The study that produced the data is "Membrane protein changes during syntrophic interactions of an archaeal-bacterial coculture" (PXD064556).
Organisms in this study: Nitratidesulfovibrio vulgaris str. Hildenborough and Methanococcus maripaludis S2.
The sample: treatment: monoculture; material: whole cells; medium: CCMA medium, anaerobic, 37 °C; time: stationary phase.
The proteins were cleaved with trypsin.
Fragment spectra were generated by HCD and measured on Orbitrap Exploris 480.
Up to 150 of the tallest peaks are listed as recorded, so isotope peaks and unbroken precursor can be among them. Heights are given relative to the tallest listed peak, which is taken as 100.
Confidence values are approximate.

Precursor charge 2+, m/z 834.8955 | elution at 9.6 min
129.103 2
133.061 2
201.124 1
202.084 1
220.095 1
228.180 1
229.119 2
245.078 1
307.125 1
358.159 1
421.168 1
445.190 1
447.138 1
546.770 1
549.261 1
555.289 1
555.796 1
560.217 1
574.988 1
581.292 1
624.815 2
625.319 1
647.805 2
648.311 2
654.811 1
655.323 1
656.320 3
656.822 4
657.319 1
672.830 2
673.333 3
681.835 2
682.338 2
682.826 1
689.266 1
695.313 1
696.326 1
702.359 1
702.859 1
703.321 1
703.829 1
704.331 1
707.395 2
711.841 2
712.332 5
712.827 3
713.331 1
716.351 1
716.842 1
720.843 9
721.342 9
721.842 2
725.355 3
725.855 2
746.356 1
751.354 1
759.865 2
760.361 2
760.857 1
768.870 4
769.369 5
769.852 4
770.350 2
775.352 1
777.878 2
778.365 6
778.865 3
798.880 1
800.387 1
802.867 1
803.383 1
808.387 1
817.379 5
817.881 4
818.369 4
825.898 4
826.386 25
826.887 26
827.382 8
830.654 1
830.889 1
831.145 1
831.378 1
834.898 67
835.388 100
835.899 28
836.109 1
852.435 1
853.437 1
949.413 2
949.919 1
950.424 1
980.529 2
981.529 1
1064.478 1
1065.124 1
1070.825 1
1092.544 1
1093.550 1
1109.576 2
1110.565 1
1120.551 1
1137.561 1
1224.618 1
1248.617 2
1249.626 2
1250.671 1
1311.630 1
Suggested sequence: LDESDEKRFKNSSN
Est. probability: 0.99
Lower-ranked matches: -
Modified residues: none; Calculated mass: 1667.7751 Da; Mass error: +0.8 ppm; Bond coverage: 13 of 13; Protein match: Large ribosomal subunit protein uL24 (rpl24, Q6LXE2)
Fragment ions:
ion	m/z
y1	133.061
a2	201.124
y2-H2O	202.084
y2	220.095
b2	229.119
DE internal	245.078
y3	307.125
b3	358.159
y4	421.168
b4	445.190
DESD internal	447.138
y9-NH3^2+	546.770
y5	549.261
y9^2+	555.289
y9^2+ 13C	555.796
b5	560.217
b10^2+	624.815
b10^2+ 13C	625.319
y11-NH3^2+	647.805
y11-NH3^2+ 13C	648.311
y11^2+	656.320
y11^2+ 13C	656.822
y11^2+ 13C2	657.319
b11-H2O^2+	672.830
b11-NH3^2+	673.333
b11^2+	681.835
b11^2+ 13C	682.338
b6	689.266
y6	696.326
y12-H2O^2+	711.841
y12-NH3^2+	712.332
y12-NH3^2+ 13C	712.827
y12-NH3^2+ 13C2	713.331
b12-H2O^2+	716.351
b12-NH3^2+	716.842
y12^2+	720.843
y12^2+ 13C	721.342
y12^2+ 13C2	721.842
b12^2+	725.355
b12^2+ 13C	725.855
b13-H2O^2+	759.865
b13-NH3^2+	760.361
b13-NH3^2+ 13C	760.857
b13^2+	768.870
b13^2+ 13C	769.369
y13-NH3^2+	769.852
y13-NH3^2+ 13C	770.350
y13^2+	778.365
y13^2+ 13C	778.865
precursor-H2O^2+	825.898
precursor-NH3^2+	826.386
precursor-NH3^2+ 13C	826.887
precursor-NH3^2+ 13C2	827.382
precursor^2+	834.898
y7	852.435
y7 13C	853.437
y8	980.529
y8 13C	981.529
y9-NH3	1092.544
y9-NH3 13C	1093.550
y9	1109.576
y10	1224.618
b10	1248.617
b10 13C	1249.626
y11	1311.630